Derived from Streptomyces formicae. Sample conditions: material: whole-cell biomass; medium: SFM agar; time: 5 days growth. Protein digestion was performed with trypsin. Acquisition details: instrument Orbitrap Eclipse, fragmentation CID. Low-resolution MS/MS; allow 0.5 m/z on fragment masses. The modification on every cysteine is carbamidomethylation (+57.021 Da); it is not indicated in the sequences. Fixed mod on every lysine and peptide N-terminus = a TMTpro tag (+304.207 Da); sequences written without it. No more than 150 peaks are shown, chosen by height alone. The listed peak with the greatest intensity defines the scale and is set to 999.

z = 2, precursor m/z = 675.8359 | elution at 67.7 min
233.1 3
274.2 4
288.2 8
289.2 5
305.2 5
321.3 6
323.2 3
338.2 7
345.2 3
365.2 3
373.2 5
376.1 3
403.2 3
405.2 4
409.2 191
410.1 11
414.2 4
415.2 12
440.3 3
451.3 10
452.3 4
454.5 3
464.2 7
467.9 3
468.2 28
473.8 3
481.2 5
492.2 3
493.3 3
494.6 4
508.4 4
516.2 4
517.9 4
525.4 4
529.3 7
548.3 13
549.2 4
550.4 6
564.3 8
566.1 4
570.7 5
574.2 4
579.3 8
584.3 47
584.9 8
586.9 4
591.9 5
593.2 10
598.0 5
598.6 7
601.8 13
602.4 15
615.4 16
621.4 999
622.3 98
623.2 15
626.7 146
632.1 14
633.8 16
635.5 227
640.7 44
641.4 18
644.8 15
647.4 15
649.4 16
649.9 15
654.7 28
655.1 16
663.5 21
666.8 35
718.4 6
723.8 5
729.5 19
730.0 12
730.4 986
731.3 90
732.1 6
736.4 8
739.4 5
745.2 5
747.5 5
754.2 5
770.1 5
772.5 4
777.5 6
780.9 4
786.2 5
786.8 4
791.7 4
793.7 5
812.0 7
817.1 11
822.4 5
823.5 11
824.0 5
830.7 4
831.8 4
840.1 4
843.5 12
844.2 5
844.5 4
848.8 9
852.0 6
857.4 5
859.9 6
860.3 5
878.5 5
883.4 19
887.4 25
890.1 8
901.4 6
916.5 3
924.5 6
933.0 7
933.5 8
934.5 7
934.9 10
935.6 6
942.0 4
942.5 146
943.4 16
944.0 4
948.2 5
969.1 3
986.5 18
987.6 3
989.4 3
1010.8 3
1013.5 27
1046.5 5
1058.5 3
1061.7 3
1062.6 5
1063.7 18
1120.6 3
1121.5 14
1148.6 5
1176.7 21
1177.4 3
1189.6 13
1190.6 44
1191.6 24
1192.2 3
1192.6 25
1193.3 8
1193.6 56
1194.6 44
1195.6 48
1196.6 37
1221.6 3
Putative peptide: YFDPDAYR - 99%
Modified residues: only the fixed ones | Molecular formula: C57[13C]7H88N12[15N]2O18 | Calculated monoisotopic mass: 1349.6577 Da | Intensity explained: 61% | Bond coverage: 5 of 7 | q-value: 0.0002 | Organism: Streptomyces formicae | Neutral mass: 1349.657 Da
Annotated peaks:
y5	621.4
b3	730.4
y3	409.2
b5	942.5
y5 13C	622.3
b3 13C	731.3
parent-H2O^2	666.8
b1	468.2
b6	1013.5
b7	1176.7
b5 13C	943.4
y3 13C	410.1